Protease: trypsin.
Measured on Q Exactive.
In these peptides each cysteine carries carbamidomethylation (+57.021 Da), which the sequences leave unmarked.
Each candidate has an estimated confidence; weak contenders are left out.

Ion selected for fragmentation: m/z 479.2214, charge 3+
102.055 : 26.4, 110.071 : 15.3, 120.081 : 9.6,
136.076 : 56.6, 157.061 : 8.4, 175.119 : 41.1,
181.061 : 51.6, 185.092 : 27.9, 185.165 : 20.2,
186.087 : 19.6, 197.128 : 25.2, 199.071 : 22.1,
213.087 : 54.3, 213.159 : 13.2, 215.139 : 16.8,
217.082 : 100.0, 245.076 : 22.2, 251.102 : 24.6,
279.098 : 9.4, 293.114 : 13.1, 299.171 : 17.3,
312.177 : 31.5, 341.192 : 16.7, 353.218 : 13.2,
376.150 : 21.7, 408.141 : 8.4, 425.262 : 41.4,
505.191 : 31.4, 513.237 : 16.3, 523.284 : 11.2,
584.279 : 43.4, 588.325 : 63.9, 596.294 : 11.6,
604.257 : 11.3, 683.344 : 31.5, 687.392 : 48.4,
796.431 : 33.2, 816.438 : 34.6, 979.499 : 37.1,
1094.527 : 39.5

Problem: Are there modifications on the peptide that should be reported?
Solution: No.

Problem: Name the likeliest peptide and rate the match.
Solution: DEPDYEVYLHR
Confidence in the match: 99%

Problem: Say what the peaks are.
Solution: 175.119 is y1, 312.177 is y2, 425.262 is y3, 588.325 is y4, 687.392 is y5, 816.438 is y6, 979.499 is y7, 1094.527 is y8, 596.294 is y9^2, 245.076 is b2, 217.082 is a2, 185.092 is internal PD-CO, 213.087 is internal PD, 251.102 is internal DY-CO, 279.098 is internal DY, 293.114 is internal YE, 376.150 is internal PDY, 408.141 is internal DYE, 505.191 is internal EPDY, 604.257 is internal PDYEV, 102.055 is immonium E, 110.071 is immonium H, 136.076 is immonium Y

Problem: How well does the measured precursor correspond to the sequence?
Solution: From the calculated m/z, 479.2211, an error of +0.6 ppm follows.